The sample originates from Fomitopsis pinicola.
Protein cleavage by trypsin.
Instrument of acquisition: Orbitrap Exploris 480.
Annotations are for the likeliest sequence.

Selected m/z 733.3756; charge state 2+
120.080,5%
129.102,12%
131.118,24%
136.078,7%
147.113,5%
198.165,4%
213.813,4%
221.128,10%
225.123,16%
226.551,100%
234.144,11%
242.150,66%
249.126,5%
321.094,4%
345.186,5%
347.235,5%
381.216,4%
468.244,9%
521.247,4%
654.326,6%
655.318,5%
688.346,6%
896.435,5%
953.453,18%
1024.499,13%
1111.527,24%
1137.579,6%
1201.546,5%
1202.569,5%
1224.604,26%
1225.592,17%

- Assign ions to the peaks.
  120.080 -> imm(F) | 129.102 -> y1-18 | 147.113 -> y1 | 225.123 -> b2-17 | 234.144 -> y2 | 242.150 -> b2 | 381.216 -> y3 | 468.244 -> y4 | 654.326 -> y5 | 896.435 -> y8 | 953.453 -> y9 | 1024.499 -> y10 | 1111.527 -> y11 | 1224.604 -> y12

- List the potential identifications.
  LQLSAGGGQWSFSK
Conf.: very high

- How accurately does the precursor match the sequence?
  The theoretical value, m/z 733.3753, yields a relative error of +0.4 ppm.

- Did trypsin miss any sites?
  Missed cleavages: none.

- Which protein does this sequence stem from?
  Fumarylacetoacetase-like C-terminal domain-containing protein (FOMPIDRAFT_1024504, S8E5Y2, Fomitopsis schrenkii), residues 176 to 189.